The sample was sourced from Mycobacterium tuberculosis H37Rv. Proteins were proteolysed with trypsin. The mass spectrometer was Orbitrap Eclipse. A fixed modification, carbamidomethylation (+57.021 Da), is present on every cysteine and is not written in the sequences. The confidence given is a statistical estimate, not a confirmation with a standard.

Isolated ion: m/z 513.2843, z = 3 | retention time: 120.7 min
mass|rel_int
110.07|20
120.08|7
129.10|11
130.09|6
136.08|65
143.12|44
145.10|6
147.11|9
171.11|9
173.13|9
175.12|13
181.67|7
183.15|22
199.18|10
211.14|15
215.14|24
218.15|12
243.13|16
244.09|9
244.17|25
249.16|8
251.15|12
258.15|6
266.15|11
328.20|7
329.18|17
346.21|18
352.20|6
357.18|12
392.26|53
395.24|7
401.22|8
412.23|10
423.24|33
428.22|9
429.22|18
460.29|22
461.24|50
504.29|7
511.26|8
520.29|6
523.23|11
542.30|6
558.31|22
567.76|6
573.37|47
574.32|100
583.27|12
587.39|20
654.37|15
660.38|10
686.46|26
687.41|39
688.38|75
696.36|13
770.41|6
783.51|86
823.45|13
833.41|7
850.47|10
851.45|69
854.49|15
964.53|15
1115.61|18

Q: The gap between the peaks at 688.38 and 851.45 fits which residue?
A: The distance between the peaks is 163.07, which fits the residue mass of tyrosine (Y), 163.06.

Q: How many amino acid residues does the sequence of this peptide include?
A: Length: 14 residues.

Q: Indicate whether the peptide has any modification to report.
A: No, nothing to report.

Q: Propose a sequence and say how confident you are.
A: ATIHPPAYLLDQAK, probability 99%

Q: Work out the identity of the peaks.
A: 110.07 [immonium H]; 129.10 [y(1)-H2O]; 130.09 [y(1)-NH3]; 136.08 [immonium Y]; 145.10 [a(2)]; 147.11 [y(1)]; 215.14 [int(TI)]; 218.15 [y(2)]; 244.09 [int(DQ)]; 251.15 [int(IH)]; 266.15 [int(PPA)]; 328.20 [y(3)-H2O]; 329.18 [y(3)-NH3]; 346.21 [y(3)]; 352.20 [int(TIH)]; 357.18 [int(LDQ)]; 395.24 [a(4)]; 423.24 [b(4)]; 428.22 [int(LDQA)]; 429.22 [int(PPAY)]; 461.24 [y(4)]; 520.29 [b(5)]; 542.30 [int(PPAYL)]; 558.31 [y(10)++]; 574.32 [y(5)]; 660.38 [a(7)]; 687.41 [y(6)]; 688.38 [b(7)]; 823.45 [a(8)]; 850.47 [y(7)]; 851.45 [b(8)]; 964.53 [b(9)]; 1115.61 [y(10)]
Probable second peptide in the scan: IEPLLATLR, charge 2, m/z 513.32; its peaks: 175.12 [y(1)]; 243.13 [b(2)]; 460.29 [y(4)]; 573.37 [y(5)]; 686.46 [y(6)]; 783.51 [y(7)]